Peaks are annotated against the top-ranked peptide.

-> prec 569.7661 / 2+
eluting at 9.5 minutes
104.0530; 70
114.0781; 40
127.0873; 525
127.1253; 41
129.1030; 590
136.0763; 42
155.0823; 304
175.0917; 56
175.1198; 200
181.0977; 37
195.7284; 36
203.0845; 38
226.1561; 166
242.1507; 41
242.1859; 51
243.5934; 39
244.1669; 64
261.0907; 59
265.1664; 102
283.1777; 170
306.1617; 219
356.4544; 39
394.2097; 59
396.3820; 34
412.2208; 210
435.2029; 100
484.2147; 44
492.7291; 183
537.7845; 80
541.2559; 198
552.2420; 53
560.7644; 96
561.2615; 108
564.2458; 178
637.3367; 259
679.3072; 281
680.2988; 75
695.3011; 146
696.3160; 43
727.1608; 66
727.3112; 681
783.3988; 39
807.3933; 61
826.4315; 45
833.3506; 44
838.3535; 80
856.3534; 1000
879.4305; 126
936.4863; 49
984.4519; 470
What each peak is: 104.0530 [Imm-M]; 127.0873 [a2]; 136.0763 [Imm-Y]; 155.0823 [b2]; 175.1198 [y1]; 226.1561 [internal PK]; 261.0907 [internal EM]; 265.1664 [b3-H2O]; 283.1777 [b3]; 306.1617 [y2]; 394.2097 [b4-H2O]; 412.2208 [b4]; 435.2029 [y3]; 484.2147 [y7-NH3(2+)]; 492.7291 [y7(2+)]; 541.2559 [y8(2+)]; 560.7644 [precursor-H2O(2+)]; 561.2615 [precursor-H2O(2+) iso1]; 564.2458 [y4]; 727.3112 [y5]; 856.3534 [y6]; 984.4519 [y7]
Peptide matches: {"GPKEYEEMR": "99%"}
Precursor mass error: +4.6 ppm
Intensity explained: 67%
Cleavages seen: 8 of 8
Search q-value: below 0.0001
Precursor neutral mass: 1137.518 Da

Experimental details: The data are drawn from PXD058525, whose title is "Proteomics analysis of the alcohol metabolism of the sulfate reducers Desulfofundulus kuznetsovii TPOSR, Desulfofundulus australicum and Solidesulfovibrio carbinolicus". The sample: material: cells; genotype: wild type; treatment: electron donor: ethanol; dose: 20 mM; medium: sulfate basal medium with cobalt and vitamin B12; time: mid-exponential phase. Cleavage enzyme: trypsin. Spectra were recorded on Orbitrap Exploris 480 using HCD fragmentation.